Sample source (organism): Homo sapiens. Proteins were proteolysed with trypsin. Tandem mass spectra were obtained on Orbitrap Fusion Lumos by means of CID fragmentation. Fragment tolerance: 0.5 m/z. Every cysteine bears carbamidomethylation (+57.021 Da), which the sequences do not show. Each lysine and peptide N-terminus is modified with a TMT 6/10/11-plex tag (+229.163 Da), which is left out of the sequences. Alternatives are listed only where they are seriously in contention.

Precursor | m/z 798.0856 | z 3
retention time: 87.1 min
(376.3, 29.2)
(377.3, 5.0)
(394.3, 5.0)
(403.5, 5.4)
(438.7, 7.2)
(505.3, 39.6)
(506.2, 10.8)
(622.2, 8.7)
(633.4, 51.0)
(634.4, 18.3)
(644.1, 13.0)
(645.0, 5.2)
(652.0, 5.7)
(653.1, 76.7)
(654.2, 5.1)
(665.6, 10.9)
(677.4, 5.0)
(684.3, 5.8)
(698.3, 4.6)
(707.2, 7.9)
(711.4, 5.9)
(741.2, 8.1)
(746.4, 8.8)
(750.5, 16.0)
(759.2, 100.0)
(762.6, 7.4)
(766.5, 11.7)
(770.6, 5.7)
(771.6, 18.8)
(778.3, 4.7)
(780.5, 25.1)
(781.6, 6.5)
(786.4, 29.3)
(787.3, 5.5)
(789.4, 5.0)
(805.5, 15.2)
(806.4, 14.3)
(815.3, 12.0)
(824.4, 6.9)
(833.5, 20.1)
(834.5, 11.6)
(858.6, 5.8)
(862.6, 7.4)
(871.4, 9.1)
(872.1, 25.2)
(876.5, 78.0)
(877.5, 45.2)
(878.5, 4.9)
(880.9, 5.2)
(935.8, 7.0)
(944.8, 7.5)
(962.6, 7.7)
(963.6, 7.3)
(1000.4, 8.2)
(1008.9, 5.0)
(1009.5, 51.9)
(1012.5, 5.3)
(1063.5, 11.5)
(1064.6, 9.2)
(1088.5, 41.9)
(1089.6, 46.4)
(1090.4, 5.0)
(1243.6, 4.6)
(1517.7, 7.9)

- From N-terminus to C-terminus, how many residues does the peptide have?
  19 residues long.

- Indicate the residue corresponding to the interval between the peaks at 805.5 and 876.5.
  Observed 71.0, residue mass 71.0, matched to alanine (A).

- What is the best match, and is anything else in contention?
  AAFGTQAPDPGSTESLQEK
Assignment confidence: very high, 99%

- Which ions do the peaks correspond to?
  376.3 y1 +K | 505.3 y2 +E | 633.4 y3 +Q | 746.4 y4 +L | 833.5 y5 +S | 962.6 y6 +E | 1063.5 y7 +T | 653.1 y10(2+) +PGS | 759.2 y12(2+) +PD | 858.6 y14(2+) +QA | 677.4 b5 | 805.5 b6 +Q | 876.5 b7 +A | 1088.5 b9 +PD | 622.2 b11(2+) +PG | 665.6 b12(2+) +S | 780.5 b14(2+) +TE | 771.6 b14-H2O(2+) | 871.4 b16-H2O(2+) | 377.3 y1 iso1 | 506.2 y2 iso1 | 634.4 y3 iso1 | 834.5 y5 iso1 | 877.5 b7 iso1 | 1064.6 y7 iso1